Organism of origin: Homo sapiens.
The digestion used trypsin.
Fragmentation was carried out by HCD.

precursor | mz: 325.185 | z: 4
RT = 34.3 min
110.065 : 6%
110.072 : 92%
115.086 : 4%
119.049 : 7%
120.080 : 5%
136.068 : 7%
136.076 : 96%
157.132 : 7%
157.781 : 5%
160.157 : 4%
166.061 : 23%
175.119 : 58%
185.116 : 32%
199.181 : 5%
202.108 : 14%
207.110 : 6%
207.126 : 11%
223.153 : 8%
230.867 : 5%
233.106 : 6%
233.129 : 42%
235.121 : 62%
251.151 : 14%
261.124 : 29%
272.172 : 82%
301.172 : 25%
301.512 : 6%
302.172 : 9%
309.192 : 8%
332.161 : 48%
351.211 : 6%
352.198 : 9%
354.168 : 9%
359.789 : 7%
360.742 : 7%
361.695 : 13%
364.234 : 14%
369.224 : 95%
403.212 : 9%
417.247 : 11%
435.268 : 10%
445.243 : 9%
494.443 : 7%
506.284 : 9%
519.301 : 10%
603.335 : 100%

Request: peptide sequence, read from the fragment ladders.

Precursor at m/z 325.185 and 4+, hence neutral mass 1296.711 Da.

y ladder, read from the C-terminal end, beginning with water plus a proton (19.018):
y1 175.119: +156.101 = R
y2 272.172: +97.053 = P
y3 369.224: +97.052 = P
y4 506.284: +137.060 = H
y5 603.335: +97.051 = P
Delta (MH+ - last y): 694.38 = a gap, not read here

With a proton (1.007) as the starting point, the b ladder from the N-terminus reads:
b2 261.124: +260.117 = a mass that would fit L/I + M(+15.99), or P + Y
b3 332.161: +71.037 = A
b4 445.243: +113.082 = L/I

Across the two ladders, b 445.243 to the complement of y 603.335: 250.15 = a mass that would fit H + L/I

Putting the steps together: <260.117>AL<250.15>PHPPR. This is not a full sequence. Any L could be I.

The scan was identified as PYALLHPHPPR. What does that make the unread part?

PY weighs 260.116, for the gap of 260.117.
LH weighs 250.143, for the gap of 250.15.
The peptide's calculated mass is 1296.709 Da.

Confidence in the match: near certain, 99%
What each peak is: y1 at 175.119, y2 at 272.172, y3 at 369.224, y3^2+ at 185.116, y4 at 506.284, y5 at 603.335, y5^2+ at 302.172, y9^2+ at 519.301, b2 at 261.124, b3 at 332.161, b4 at 445.243, y3-H2O at 351.211, y3-NH3 at 352.198, a2 at 233.129, a4 at 417.247, int HP-CO at 207.126, int HP at 235.121, int LH at 251.151, int LLH at 364.234, int ALLH at 435.268, imm(H) at 110.072, imm(Y) at 136.076